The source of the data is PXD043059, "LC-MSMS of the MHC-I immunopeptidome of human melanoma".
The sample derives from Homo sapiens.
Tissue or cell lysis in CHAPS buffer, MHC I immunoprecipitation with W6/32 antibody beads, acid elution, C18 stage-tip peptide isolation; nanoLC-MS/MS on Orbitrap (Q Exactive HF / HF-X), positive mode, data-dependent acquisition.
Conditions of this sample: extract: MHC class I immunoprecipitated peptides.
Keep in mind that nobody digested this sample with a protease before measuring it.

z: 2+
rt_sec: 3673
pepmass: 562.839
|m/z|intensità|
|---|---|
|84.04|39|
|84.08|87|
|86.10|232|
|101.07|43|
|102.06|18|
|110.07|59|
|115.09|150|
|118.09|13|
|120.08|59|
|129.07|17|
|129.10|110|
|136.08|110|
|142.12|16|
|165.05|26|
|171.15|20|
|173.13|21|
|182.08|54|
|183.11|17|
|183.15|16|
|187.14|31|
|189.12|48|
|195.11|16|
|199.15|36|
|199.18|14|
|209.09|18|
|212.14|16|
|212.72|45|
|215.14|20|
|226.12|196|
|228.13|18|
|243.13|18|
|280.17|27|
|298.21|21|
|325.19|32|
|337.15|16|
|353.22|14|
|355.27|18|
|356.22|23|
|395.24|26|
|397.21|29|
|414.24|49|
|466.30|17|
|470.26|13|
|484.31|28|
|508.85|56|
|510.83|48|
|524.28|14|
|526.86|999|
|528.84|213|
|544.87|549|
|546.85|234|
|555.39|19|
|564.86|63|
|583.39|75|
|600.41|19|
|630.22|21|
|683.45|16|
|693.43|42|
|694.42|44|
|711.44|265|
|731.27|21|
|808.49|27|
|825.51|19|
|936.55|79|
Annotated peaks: 711.44 (b6), 86.10 (L/I immonium), 84.08 (K-NH3 immonium), 936.55 (b8), 583.39 (b5), 414.24 (y4), 189.12 (y2), 694.42 (b6-NH3), 101.07 (Q immonium), 693.43 (b6-H2O), 84.04 (E-H2O immonium), 325.19 (int(VQP)), 397.21 (y4-NH3), 484.31 (b4), 808.49 (b7), 356.22 (b6²⁺), 555.39 (a5), 355.27 (b3), 102.06 (E immonium), 466.30 (b4-H2O), 683.45 (a6), 470.26 (int(LEVQ))
Candidates, best first:
1. KLLEVQPQVA 99%
Formula: C51H89N13O15 | Protein match: EH domain-binding protein 1 (EHBP1, Q8NDI1) | Species: Homo sapiens | Measured neutral mass: 1123.663 Da